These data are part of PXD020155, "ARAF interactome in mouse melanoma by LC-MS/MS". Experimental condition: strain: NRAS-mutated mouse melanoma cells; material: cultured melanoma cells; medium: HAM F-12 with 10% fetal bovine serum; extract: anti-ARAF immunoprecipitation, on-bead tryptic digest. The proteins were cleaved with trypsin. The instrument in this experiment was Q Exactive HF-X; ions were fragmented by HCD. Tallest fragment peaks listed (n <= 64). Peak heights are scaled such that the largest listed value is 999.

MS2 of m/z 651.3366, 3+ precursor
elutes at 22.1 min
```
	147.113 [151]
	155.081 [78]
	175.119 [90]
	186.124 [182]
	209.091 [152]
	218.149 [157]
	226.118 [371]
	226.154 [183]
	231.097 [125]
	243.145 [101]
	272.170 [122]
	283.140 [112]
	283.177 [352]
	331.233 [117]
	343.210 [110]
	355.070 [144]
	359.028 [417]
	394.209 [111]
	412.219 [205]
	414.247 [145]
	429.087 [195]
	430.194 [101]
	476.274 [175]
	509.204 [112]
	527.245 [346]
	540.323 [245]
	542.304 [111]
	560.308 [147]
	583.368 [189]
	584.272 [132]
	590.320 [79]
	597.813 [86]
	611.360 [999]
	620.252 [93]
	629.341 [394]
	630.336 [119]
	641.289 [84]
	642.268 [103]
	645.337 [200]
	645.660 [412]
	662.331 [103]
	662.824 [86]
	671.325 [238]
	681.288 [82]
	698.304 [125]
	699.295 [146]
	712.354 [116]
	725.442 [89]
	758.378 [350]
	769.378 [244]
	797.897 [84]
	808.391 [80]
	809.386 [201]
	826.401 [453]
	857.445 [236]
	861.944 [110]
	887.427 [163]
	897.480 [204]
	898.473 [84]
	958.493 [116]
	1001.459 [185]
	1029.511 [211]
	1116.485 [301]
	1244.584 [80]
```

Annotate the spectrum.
{"y(1)+": 175.119, "y(2)+": 272.170, "y(3)+": 343.210, "y(4)+": 414.247, "y(5)+": 542.304, "y(6)+": 629.341, "y(7)+": 758.378, "y(8)+": 887.427, "y(9)+": 1001.459, "y(10)+": 1116.485, "y(11)+": 1244.584, "y(12)++": 671.325, "b(5)+": 540.323, "b(6)+": 611.360, "b(9)++": 476.274, "b(11)++": 597.813, "b(12)++": 662.331, "a(6)+": 583.368, "precursor-H2O+++": 645.337, "precursor-NH3+++": 645.660, "internal-APKD": 412.219}

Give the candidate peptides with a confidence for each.
VRNVAAPKDNEESQAAPR
Confidence: 99%
Alternatives: n/a

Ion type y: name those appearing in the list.
y1, y2, y3, y4, y5, y6, y7, y8, y9, y10, y11 and y12.

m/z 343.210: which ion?
m/z 343.210 is identified as y(3)+, representing the last 3 residues (APR), charge 1+.

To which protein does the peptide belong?
Tudor domain-containing protein 3 (Tdrd3, Q91W18), residues 76 to 93.

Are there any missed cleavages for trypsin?
Yes: after R2 and K8 (2 in all).